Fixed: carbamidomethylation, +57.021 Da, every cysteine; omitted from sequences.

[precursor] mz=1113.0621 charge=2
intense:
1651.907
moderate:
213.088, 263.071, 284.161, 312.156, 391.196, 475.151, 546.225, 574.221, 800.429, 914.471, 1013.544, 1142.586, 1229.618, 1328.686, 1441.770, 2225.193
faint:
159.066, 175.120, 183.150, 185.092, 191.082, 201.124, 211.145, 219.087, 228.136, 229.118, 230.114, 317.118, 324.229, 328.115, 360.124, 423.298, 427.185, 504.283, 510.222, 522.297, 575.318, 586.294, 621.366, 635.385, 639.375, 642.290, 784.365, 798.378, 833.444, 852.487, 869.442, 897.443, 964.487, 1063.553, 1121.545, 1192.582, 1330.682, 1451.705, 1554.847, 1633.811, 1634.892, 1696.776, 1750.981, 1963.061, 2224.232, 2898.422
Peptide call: M[Oxidation]DPDVPLIVSEVNPQAISER
Reliability: 99%
Not ruled out: none
Molecular formula: C95H157N25O34S
Theoretical neutral mass: 2224.1045 Da
Error: +2.3 ppm
Share of listed intensity explained: 86%
Backbone bonds with an ion: 16 of 19
Source protein: Aspartate-semialdehyde dehydrogenase (asd2, A0ABY3Z7M0)
Residues: 98-117
Measured neutral mass: 2224.110 Da
Matched peaks: [(1651.907, "y15"), (1328.686, "y12"), (1229.618, "y11"), (574.221, "b5"), (475.151, "b4"), (800.429, "y7"), (546.225, "a5"), (263.071, "b2"), (914.471, "y8"), (312.156, "int(PDV)"), (1441.770, "y13"), (213.088, "int(DP)"), (1013.544, "y9"), (1142.586, "y10"), (391.196, "y3"), (897.443, "b8"), (324.229, "int(PLI)"), (510.222, "b5-CH4SO"), (211.145, "int(PL)"), (1554.847, "y14"), (175.120, "y1"), (423.298, "int(VPLI)"), (504.283, "y4"), (575.318, "y5"), (522.297, "int(PDVPL)"), (229.118, "int(EV)"), (183.150, "int(PL-CO)"), (1634.892, "y15-NH3"), (328.115, "int(DPD)"), (201.124, "int(IS)"), (784.365, "b7"), (869.442, "a8"), (1963.061, "y18"), (427.185, "int(DPDV)"), (185.092, "int(DP-CO)"), (639.375, "int(PLIVSE)"), (1750.981, "y16"), (833.444, "b8-CH4SO"), (360.124, "b3")]

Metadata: The analysed material came from Streptomyces rimosus subsp. rimosus. Multi-omics comparison of wild-type Streptomyces rimosus with a classical-mutagenesis oxytetracycline hyperproducer, and a derivative in which the oxytetracycline cluster was deleted, grown in mannitol minimal medium. Label-free proteomes were taken during the oxytetracycline production phase (24 h) in biological triplicates. The runs here are MaxQuant peak-list partitions that each contain spectra from all samples. Sample conditions: material: cells. Digestion protease: trypsin. These spectra were measured on Q Exactive HF. Fragments with a clear isotope pattern were recalculated as singly charged ions.